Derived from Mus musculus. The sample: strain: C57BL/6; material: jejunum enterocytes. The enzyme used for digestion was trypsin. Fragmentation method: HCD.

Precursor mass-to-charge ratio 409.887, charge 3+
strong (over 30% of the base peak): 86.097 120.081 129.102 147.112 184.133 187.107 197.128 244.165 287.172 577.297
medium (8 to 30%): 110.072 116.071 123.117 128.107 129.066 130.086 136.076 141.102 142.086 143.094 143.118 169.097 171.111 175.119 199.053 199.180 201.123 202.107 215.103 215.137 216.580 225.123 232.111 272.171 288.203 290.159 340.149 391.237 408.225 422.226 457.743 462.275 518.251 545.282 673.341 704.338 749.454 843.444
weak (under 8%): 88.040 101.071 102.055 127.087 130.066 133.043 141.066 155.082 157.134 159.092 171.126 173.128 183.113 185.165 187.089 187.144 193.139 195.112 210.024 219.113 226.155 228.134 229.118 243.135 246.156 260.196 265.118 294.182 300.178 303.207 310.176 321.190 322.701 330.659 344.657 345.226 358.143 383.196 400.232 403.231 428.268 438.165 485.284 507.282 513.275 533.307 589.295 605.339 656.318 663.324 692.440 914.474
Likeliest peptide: DVVAGIQHNFK (prob. 99%)
PTMs: none
Molecular formula: C55H86N16O16
Calculated monoisotopic mass: 1226.6408 Da
Backbone bonds with an ion: 8 of 10
Protein match: 5'-nucleotidase domain-containing protein 1 (Nt5dc1, Q8C5P5)
Location: 171-181
Taxon: Mus musculus
Marked peaks: y1 147.11, y2 294.18, y3 408.23, y4 545.28, y5 673.34, y7 843.44, y7(2+) 422.23, y8 914.47, y8(2+) 457.74, y9(2+) 507.28, b2 215.10, y1-18 129.10, y1-17 130.09, y5-17 656.32, a1 88.04, a2 187.11, VAG internal 228.13, Imm-L/I 86.10, Imm-Q 101.07, Imm-H 110.07, Imm-F 120.08